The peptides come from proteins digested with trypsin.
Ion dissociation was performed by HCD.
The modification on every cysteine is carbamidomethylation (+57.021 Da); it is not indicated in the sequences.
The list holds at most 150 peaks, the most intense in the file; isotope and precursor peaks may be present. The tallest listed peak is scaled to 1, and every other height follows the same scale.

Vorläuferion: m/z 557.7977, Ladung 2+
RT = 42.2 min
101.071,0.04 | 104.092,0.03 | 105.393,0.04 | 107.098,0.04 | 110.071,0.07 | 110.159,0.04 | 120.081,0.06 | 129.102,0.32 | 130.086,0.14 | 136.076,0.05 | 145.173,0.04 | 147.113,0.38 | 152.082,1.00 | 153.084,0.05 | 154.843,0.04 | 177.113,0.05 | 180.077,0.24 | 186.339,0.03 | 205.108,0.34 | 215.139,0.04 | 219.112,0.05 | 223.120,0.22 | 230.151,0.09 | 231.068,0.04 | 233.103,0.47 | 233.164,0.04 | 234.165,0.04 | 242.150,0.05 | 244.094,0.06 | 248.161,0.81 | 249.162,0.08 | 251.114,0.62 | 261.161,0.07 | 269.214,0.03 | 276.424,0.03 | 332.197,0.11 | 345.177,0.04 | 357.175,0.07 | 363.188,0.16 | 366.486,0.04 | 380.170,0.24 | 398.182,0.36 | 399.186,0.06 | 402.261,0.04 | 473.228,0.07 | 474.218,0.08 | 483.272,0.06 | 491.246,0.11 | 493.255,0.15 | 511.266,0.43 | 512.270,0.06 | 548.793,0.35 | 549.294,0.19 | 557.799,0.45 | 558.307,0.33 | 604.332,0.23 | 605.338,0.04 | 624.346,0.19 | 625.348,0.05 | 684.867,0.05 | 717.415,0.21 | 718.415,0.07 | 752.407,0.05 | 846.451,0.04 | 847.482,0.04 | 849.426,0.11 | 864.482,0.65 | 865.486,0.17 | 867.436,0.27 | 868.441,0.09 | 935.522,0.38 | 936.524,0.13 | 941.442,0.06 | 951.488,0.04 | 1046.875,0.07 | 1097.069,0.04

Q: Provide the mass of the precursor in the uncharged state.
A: First m/z − 1.00728, then × 2: 1113.581 Da.

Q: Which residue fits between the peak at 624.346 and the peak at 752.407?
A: Taking the difference yields 128.061, in agreement with glutamine (Q), residue mass 128.059.

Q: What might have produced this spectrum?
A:
1. [+42.0106]-HAFILQDTK: almost certain, 99%

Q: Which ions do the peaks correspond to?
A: 152.082 (a1); 248.161 (y2); 864.482 (y7); 251.114 (b2); 233.103 (b2-H2O); 557.799 (precursor++); 511.266 (b4); 147.113 (y1); 935.522 (y8); 398.182 (b3); 548.793 (precursor-H2O++); 129.102 (y1-H2O); 867.436 (b7); 380.170 (b3-H2O); 180.077 (b1); 604.332 (y5); 223.120 (a2); 717.415 (y6); 624.346 (b5); 549.294 (precursor-H2O++ iso1); 865.486 (y7 iso1); 363.188 (y3); 493.255 (b4-H2O); 130.086 (y1-NH3); 936.524 (y8 iso1); 491.246 (y4); 849.426 (b7-H2O); 332.197 (int AFI); 868.441 (b7 iso1); 230.151 (y2-H2O); 474.218 (y4-NH3); 249.162 (y2 iso1); 110.071 (imm(H)); 718.415 (y6 iso1); 357.175 (int LQD); 261.161 (int FI); 244.094 (int QD); 120.081 (imm(F)); 483.272 (a4); 399.186 (b3 iso1); 512.270 (b4 iso1); 752.407 (b6); 219.112 (int AF); 242.150 (int LQ); 153.084 (a1 iso1); 625.348 (b5 iso1); 101.071 (imm(Q)); 233.164 (int FI-CO); 605.338 (y5 iso1); 345.177 (y3-H2O)